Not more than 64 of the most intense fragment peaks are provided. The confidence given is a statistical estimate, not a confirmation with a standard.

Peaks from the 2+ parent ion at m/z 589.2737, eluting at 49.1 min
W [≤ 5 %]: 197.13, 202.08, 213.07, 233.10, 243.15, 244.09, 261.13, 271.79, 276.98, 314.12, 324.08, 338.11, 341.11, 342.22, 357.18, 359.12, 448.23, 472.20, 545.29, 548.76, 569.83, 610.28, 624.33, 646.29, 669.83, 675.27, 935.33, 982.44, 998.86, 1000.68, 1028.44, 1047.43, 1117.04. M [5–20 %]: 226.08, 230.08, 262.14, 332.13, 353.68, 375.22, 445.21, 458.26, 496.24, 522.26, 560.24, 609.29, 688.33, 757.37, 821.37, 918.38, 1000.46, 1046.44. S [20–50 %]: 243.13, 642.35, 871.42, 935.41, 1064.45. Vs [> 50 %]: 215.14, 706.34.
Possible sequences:
#1 IENDPSM[Oxidation]LDK, 99%
Error: -0.3 ppm
Intensity explained: 90%
Bonds covered: 8 of 9
From protein: Adenosylhomocysteinase (ahcY, Q8KEG8)
Protein positions: 149-158
Order taken from the database: D9-K10
Explained peaks: 706.34 y6, 215.14 a2, 642.35 y6-64, 243.13 b2, 935.41 y8, 871.42 y8-64, 1064.45 y9, 1000.46 y9-64, 821.37 y7, 609.29 y5, 560.24 int. PSM[Oxidation]LD, 262.14 y2, 375.22 y3, 1046.44 y9-18, 918.38 y8-17, 226.08 int. EN-18, 353.68 y6^2, 230.08 int. ND, 522.26 y4, 688.33 y6-18, 458.26 y4-64, 332.13 int. PSM[Oxidation], 445.21 int. PSM[Oxidation]L, 757.37 y7-64, 1047.43 y9-17, 359.12 int. END, 472.20 b4, 341.11 int. END-18, 357.18 b3, 545.29 y5-64, 314.12 int. PSM[Oxidation]-18, 202.08 int. ND-28, 261.13 int. M[Oxidation]L, 244.09 int. EN

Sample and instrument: Organism(s): Chlorobaculum tepidum TLS. Recorded for this sample: material: whole cell lysate; time: 20 hours post incubation. Proteolysis was carried out with trypsin. Frag. method: HCD.